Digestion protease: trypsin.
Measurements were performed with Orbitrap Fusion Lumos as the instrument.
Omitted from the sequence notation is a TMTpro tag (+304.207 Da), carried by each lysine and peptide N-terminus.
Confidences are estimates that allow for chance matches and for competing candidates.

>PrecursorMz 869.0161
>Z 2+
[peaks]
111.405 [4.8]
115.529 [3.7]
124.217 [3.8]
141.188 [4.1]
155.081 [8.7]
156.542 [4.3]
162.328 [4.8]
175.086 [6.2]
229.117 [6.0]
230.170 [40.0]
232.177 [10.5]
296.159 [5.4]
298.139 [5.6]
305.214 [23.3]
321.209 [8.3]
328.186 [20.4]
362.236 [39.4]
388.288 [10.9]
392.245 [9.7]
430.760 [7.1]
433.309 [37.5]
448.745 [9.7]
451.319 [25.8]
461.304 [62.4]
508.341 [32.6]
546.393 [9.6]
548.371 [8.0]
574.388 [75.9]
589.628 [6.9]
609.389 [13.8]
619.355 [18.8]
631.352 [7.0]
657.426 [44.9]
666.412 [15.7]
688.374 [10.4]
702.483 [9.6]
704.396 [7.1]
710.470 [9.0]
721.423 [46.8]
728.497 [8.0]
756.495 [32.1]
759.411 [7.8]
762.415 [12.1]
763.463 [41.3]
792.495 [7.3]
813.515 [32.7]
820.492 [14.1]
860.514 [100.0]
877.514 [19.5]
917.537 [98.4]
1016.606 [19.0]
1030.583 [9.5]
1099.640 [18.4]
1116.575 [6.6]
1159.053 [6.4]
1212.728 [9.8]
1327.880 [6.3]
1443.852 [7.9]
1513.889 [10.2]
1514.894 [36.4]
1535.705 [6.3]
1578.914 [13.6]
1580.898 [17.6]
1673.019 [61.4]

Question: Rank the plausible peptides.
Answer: GVLM(ox)VGPPGTGK 0.99

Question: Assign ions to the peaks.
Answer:
int. GP 155.081
intact tag 305.214
b1 362.236
y6²⁺ 430.760
a2 433.309
y1 451.319
b2 461.304
y2 508.341
a3 546.393
b3 574.388
y3 609.389
b4-CH4SO 657.426
y4 666.412
b4 721.423
b5-CH4SO 756.495
y5 763.463
a5 792.495
b6-CH4SO 813.515
b5 820.492
y6 860.514
b6 877.514
y7 917.537
y8 1016.606
y9-CH4SO 1099.640
y10-CH4SO 1212.728

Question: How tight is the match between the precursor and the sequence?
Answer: theoretical_mz=869.0149; error=+1.4 ppm.

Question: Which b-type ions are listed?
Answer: b1, b2, b3, b4, b5 and b6.